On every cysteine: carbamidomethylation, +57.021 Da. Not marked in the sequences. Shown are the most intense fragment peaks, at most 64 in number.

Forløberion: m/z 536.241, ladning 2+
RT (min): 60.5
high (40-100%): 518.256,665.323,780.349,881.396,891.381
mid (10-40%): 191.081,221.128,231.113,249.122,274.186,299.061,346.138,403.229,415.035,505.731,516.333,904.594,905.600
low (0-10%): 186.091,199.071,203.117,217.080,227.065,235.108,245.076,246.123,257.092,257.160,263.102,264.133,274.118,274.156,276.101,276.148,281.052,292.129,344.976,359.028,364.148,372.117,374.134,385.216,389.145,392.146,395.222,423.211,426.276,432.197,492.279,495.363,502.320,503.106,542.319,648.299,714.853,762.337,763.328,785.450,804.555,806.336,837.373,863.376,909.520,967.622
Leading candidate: [+43.0058]-FTDFDEVR
Certainty: high
Formula: C47H66N12O17 | Theoretical neutral mass: 1070.4669 Da | Share of listed intensity explained: 61% | Bond coverage: 6 of 7 | Residues the ladder does not order: V7-R8
Fragment annotation: b1 (191.081), TD-H2O internal (199.071), TD internal (217.080), DE-H2O internal (227.065), DF-CO internal (235.108), DE internal (245.076), y2-NH3 (257.160), DF internal (263.102), a2 (264.133), b2-H2O (274.118), y2 (274.186), b2 (292.129), TDF-H2O internal (346.138), TDF internal (364.148), FDE-H2O internal (374.134), y3-H2O (385.216), b3-H2O (389.145), FDE internal (392.146), y3 (403.229), y7-H2O(2+) (432.197), y4 (518.256), y5-NH3 (648.299), y5 (665.323), y6-H2O (762.337), y6-NH3 (763.328), y6 (780.349), y7 (881.396)

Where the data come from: The sample originates from Homo sapiens. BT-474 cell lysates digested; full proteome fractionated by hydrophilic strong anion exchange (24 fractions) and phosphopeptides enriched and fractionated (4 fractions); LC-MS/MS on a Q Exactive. Sample conditions: strain: BT-474; material: cultured breast cancer cells; extract: full proteome, hydrophilic strong anion exchange fractionation; fraction: 20. The proteins were cleaved with trypsin. For these spectra the fragmentation method was HCD.